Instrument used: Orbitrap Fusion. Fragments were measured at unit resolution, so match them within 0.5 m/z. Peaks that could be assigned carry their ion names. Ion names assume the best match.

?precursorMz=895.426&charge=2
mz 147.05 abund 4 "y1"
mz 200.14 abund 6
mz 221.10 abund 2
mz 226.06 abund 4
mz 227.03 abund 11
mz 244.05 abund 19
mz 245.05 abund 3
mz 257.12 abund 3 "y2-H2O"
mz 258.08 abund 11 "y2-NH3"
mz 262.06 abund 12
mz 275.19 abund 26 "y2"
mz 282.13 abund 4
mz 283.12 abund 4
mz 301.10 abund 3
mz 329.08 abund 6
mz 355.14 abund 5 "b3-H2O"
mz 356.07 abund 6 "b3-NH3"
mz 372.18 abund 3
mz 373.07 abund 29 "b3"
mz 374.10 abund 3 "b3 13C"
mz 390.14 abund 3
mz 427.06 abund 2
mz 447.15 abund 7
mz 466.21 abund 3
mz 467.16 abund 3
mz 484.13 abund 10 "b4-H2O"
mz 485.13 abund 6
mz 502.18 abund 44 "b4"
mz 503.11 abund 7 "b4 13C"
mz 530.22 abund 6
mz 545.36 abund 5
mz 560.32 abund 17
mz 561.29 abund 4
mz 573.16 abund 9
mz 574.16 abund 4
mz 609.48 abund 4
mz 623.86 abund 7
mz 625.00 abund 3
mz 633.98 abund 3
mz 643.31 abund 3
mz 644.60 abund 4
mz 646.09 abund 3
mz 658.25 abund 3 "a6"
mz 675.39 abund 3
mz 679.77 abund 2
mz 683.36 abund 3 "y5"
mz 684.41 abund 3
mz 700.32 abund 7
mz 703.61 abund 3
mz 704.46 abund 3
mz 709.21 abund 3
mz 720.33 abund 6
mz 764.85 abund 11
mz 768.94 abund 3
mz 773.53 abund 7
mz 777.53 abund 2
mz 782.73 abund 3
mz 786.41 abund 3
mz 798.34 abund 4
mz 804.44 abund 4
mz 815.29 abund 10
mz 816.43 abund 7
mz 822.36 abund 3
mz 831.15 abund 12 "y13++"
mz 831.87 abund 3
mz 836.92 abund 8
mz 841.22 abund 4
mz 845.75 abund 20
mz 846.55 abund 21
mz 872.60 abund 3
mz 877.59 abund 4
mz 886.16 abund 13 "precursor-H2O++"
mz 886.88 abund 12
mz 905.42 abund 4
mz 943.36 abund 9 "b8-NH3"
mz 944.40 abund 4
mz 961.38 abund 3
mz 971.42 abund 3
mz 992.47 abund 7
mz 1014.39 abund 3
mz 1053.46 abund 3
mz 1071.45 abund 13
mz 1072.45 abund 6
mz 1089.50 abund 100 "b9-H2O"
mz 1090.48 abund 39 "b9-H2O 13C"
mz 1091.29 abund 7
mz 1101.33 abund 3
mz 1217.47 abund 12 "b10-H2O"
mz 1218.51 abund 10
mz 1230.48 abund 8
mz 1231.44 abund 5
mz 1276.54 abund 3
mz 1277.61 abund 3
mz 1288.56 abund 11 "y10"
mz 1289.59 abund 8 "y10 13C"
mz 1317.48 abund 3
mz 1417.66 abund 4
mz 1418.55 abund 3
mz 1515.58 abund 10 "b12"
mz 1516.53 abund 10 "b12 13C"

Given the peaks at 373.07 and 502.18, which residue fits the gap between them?
It works out to 129.11, which fits glutamate (E) (residue mass 129.04).

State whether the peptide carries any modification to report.
Affirmative: carbamidomethylation on C7, oxidation on M9 and phosphorylation on S12.

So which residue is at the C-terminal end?
K (lysine).

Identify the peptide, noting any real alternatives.
KLMELAC[Carbamidomethyl]NM[Oxidation]KIS[Phospho]QK
Conf.: strong, 95%

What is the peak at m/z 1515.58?
m/z 1515.58: b12, the first 12 residues (KLMELACNMKIS), charge 1+.

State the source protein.
Rab GTPase-activating protein 1 (RABGAP1, Q9Y3P9), residues 799 to 812.